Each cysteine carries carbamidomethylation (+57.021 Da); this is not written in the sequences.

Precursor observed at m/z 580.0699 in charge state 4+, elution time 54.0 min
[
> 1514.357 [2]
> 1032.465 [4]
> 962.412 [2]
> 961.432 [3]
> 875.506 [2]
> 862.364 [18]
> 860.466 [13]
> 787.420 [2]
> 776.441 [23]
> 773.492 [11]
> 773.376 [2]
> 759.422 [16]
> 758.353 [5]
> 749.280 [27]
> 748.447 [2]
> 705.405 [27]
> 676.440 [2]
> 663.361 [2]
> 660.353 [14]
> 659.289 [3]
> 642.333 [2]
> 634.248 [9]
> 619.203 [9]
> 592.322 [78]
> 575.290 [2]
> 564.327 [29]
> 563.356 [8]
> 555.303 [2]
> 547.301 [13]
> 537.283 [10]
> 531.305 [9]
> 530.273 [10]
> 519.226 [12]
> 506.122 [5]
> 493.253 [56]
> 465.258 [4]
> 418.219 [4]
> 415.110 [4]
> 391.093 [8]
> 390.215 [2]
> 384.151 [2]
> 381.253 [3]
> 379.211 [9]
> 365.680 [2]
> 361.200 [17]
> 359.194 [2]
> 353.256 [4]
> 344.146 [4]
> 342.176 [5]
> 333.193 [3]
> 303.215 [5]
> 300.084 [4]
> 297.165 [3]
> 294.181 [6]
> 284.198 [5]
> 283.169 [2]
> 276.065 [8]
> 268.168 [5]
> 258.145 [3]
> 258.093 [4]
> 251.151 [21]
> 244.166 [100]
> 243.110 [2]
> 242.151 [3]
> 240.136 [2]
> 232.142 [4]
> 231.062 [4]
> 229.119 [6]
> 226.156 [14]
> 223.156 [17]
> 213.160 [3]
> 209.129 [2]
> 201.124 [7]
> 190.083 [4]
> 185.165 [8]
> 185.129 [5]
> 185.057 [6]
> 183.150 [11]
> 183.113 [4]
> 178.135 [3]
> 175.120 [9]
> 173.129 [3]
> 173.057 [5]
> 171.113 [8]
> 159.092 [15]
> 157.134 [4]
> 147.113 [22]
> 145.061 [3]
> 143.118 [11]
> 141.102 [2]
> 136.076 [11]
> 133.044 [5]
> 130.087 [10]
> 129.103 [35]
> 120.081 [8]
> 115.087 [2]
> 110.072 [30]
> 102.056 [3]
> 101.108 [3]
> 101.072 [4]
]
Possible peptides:
- KEETVSIPCKESGVPLGLVFK	90%
Mods: only the fixed ones | Formula: C104H173N25O32S | Monoisotopic mass: 2316.2399 Da | Error: +4.6 ppm | Explained intensity: 17% | Residues whose order the peaks leave open: K1-E2, E3-I7, P8-V14, G17-V19
Interpreted peaks: 147.113 y1; 294.181 y2; 563.356 y5; 676.440 y6; 773.492 y7; 258.145 b2; 787.420 b7; 129.103 y1-18; 130.087 y1-17; 564.327 y11-18(2+); 240.136 b2-18; 101.108 a1; 359.194 a3; 759.422 a7; 102.056 E immonium; 120.081 F immonium; 133.044 C(cam) immonium
Apparently also in the isolation window: HIQNVLAVLDDCDPK [z=3] - 244.166 y2; 251.151 b2; 379.211 b3; 493.253 b4; 519.226 y4; 592.322 b5; 634.248 y5; 705.405 b6; 749.280 y6; 776.441 b7; 862.364 y7; 875.506 b8; 961.432 y8; 1032.465 y9

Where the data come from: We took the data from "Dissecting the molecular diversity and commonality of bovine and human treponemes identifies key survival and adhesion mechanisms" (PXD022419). Sample details: material: cell pellet. Proteolytic enzyme: trypsin. Instrument for these spectra: Q Exactive.